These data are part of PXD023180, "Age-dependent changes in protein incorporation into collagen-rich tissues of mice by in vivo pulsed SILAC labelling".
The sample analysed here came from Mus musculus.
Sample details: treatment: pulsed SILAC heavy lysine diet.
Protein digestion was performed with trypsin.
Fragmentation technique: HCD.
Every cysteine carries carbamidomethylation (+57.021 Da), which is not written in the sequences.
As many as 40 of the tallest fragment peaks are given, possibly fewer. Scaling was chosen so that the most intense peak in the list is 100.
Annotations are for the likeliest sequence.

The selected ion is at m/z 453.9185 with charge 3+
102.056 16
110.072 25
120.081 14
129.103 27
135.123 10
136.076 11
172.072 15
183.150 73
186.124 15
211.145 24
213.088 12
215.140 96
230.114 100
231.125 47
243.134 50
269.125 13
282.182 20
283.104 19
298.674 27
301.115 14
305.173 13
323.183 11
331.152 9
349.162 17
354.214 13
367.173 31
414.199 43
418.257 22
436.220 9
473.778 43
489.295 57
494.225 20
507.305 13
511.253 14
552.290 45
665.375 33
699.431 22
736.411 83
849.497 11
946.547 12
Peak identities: imm(E) (102.056), imm(H) (110.072), int(GN) (172.072), int(PI-CO) (183.150), int(GK) (186.124), int(PI) (211.145), y(2)-NH3+ (213.088), a(2)+ (215.140), y(2)+ (230.114), b(2)+ (243.134), int(GNP) (269.125), int(PIA) (282.182), int(EGN-H2O) (283.104), int(EGN) (301.115), int(GKH) (323.183), y(3)-H2O+ (349.162), y(3)+ (367.173), b(4)+ (414.199), y(9)++ (473.778), b(5)-NH3+ (494.225), b(5)+ (511.253), y(5)+ (552.290), y(6)+ (665.375), y(7)+ (736.411), y(8)+ (849.497), y(9)+ (946.547)
Putative IDs:
- LEGNPIALGKHPN 99%
Formula: C60H98N18O18; Error: +2.2 ppm; Taxon: Mus musculus; Termini: one end was not made by the enzyme